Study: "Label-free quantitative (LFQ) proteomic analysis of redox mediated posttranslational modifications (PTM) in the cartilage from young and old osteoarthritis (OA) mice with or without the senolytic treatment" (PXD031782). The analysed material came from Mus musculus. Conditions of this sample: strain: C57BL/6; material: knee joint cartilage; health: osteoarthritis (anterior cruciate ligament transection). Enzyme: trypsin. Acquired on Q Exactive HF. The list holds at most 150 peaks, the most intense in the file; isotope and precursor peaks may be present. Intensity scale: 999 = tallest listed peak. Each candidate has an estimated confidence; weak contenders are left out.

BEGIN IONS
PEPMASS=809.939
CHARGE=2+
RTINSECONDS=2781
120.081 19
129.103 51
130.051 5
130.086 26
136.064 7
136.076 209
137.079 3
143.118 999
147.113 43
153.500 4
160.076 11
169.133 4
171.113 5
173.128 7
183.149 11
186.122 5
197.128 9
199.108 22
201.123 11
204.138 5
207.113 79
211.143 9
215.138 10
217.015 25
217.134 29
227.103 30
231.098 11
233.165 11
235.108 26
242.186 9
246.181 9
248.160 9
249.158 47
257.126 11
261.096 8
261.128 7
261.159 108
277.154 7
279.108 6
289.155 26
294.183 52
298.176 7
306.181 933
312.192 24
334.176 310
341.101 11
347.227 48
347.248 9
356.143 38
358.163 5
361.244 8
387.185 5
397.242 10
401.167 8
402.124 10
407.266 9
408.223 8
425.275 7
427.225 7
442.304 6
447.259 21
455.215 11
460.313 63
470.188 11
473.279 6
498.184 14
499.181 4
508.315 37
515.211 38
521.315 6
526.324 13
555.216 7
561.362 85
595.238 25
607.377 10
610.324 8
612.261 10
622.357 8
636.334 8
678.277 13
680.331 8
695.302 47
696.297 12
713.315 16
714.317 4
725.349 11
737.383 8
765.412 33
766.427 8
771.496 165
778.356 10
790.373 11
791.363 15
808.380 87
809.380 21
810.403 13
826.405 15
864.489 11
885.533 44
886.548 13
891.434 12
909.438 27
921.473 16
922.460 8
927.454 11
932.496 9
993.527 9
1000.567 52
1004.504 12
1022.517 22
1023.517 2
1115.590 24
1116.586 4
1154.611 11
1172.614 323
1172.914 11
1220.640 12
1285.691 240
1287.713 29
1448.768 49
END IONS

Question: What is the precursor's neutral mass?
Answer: The m/z less the proton mass (1.00728), all multiplied by 2, is 1617.863 Da.

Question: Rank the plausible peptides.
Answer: (cam)-IYIGDDNPLTLTVK
ID confidence: 85%

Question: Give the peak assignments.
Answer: 129.103 -> y1-H2O; 130.086 -> y1-NH3; 136.076 -> Y immonium; 137.079 -> Y immonium iso1; 143.118 -> a1; 147.113 -> y1; 171.113 -> b1; 173.128 -> TV-CO internal; 183.149 -> PL-CO internal; 197.128 -> LT-H2O internal; 201.123 -> TV internal; 211.143 -> PL internal; 215.138 -> LT internal; 246.181 -> y2; 249.158 -> YI-CO internal; 277.154 -> YI internal; 294.183 -> PLT-H2O internal; 306.181 -> a2; 312.192 -> PLT internal; 334.176 -> b2; 347.227 -> y3; 401.167 -> IGDD internal; 402.124 -> GDDN internal; 425.275 -> PLTL internal; 442.304 -> y4-H2O; 447.259 -> b3; 460.313 -> y4; 526.324 -> PLTLT internal; 561.362 -> y5; 771.496 -> y7; 885.533 -> y8; 1000.567 -> y9; 1115.590 -> y10; 1116.586 -> y10 iso1; 1154.611 -> y11-H2O; 1172.614 -> y11; 1285.691 -> y12; 1448.768 -> y13

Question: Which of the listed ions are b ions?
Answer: b1, b2 and b3.

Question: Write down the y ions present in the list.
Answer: y1, y2, y3, y4, y5, y7, y8, y9, y10, y11, y12 and y13.

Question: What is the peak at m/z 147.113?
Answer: The signal at m/z 147.113 is annotated y1: the last residue (K), charge 1+.